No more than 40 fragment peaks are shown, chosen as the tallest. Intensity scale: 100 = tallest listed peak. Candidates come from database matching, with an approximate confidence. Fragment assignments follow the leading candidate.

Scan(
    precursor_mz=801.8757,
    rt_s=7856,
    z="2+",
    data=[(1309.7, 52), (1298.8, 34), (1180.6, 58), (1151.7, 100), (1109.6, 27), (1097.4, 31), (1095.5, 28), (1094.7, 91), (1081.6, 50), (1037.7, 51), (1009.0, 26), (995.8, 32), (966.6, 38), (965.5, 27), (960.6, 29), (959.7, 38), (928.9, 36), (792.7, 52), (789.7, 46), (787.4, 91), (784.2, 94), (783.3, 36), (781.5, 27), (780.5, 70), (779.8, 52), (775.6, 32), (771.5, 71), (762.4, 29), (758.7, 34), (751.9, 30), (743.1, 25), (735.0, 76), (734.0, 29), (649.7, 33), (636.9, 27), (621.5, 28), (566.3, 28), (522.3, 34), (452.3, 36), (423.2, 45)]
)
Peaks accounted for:
y3 423.2
y4 522.3
y5 621.5
y8 966.6
y9 1037.7
y10 1094.7
y11 1151.7
y12 1298.8
b4 452.3
b6 566.3
b11 1081.6
b12 1180.6
b13 1309.7
y14-H2O^2+ 743.1
b10-NH3 965.5
precursor-H2O^2+ 792.7
y10 iso1 1095.5
Proposed peptides:
  (carb)-GGFFGGADTEVVEFK (85%)
  something else (15%)
Modified residues: carbamylation on the N-terminus
Molecular formula: C73H103N17O24
Precursor mass error: +0.4 ppm
Share of listed intensity explained: 44%
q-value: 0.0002
Protein's organism: Bacillus subtilis
Measured neutral mass: 1601.737 Da
Order not fixed by the main ion series: G1-F3, D8-E10, F14-K15

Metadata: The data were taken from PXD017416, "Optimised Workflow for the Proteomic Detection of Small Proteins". This sample is of Bacillus subtilis subsp. subtilis str. 168 origin. Conditions of this sample: strain: 168 trp+; material: cells; extract: Lys-C digest; method: LTQ Orbitrap Elite, CID. Fragmentation mode: CID. Expect fragment mass errors of up to 0.5 m/z.